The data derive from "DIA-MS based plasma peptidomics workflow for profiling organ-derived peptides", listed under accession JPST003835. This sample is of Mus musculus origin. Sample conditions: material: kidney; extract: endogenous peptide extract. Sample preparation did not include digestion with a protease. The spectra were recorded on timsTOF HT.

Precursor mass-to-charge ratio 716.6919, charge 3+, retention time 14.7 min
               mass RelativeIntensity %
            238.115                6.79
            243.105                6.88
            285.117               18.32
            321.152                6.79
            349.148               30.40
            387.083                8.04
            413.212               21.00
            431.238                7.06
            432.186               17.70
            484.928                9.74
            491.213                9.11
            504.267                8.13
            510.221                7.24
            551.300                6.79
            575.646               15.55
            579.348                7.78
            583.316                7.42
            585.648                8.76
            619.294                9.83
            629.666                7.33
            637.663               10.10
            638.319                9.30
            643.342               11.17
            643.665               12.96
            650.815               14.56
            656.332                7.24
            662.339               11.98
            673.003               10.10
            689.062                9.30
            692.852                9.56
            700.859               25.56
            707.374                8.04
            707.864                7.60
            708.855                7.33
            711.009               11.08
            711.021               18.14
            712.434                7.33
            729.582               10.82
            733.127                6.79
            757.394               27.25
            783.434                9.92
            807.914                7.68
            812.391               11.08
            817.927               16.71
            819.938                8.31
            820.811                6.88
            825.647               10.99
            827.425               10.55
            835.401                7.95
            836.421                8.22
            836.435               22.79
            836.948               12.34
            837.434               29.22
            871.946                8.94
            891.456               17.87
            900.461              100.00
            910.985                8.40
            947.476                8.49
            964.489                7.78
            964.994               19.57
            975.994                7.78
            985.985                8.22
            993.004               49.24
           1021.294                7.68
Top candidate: YGQGAGTLSTDKGESLGIKHE - 0.99
PTMs: none; Molecular formula: C91H146N26O34; Calculated mass: 2147.0495 Da; Precursor mass error: +2.0 ppm; Cleavages seen: 13 of 20; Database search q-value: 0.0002; Protein: Cysteine and glycine-rich protein 1 (Csrp1, P97315); Position in protein: 73-93; Organism: Mus musculus; Neutral mass: 2147.054 Da; Order not fixed by the main ion series: T10-E14, S15-L16, G17-I18, H20-E21
Labelled peaks:
285.117	y2
413.212	y3
583.316	y5
783.434	y7
700.859	y13^2+
757.394	y14^2+
807.914	y15^2+
836.435	y16^2+
871.946	y17^2+
900.461	y18^2+
964.489	y19^2+
993.004	y20^2+
662.339	y20^3+
349.148	b3
835.401	b9
827.425	y16-18^2+
891.456	y18-18^2+
321.152	a3
711.009	p-17^3+